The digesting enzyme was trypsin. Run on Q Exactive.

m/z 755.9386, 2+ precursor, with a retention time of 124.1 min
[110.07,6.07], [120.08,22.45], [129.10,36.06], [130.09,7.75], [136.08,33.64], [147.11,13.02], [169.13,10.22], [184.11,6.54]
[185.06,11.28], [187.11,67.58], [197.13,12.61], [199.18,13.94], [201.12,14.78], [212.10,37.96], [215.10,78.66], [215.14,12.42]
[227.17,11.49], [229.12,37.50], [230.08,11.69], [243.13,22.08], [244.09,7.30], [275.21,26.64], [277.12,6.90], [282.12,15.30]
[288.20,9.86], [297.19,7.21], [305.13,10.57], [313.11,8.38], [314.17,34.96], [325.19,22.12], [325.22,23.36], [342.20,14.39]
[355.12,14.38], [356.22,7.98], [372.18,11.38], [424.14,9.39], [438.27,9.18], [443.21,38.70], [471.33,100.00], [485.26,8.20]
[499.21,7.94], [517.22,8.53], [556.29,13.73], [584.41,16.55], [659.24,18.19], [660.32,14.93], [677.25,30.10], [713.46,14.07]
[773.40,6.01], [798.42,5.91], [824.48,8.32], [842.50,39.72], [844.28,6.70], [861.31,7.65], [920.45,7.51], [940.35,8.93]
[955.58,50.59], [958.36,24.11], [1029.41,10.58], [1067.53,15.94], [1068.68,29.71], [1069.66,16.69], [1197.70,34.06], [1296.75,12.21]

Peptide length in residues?
13 residues.

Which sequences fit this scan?
DVVELLEEIPVKK [0.99]

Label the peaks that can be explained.
129.10 -> y1-18 | 130.09 -> y1-17 | 147.11 -> y1 | 169.13 -> PV-28 internal | 187.11 -> a2 | 197.13 -> PV internal | 199.18 -> LL-28 internal | 201.12 -> VE-28 internal | 215.10 -> b2 | 215.14 -> EL-28 internal | 227.17 -> LL internal | 229.12 -> VE internal | 243.13 -> EL internal | 275.21 -> y2 | 314.17 -> b3 | 325.22 -> PVK internal | 342.20 -> VEL internal | 356.22 -> ELL internal | 372.18 -> LEE internal | 443.21 -> b4 | 471.33 -> y4 | 485.26 -> ELLE internal | 556.29 -> b5 | 584.41 -> y5 | 798.42 -> b7 | 824.48 -> y7-18 | 842.50 -> y7 | 955.58 -> y8 | 1197.70 -> y10

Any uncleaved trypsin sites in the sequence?
Number missed: 1, directly after K12.

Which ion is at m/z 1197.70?
m/z 1197.70 = y10; the last 10 residues (ELLEEIPVKK), charge 1+.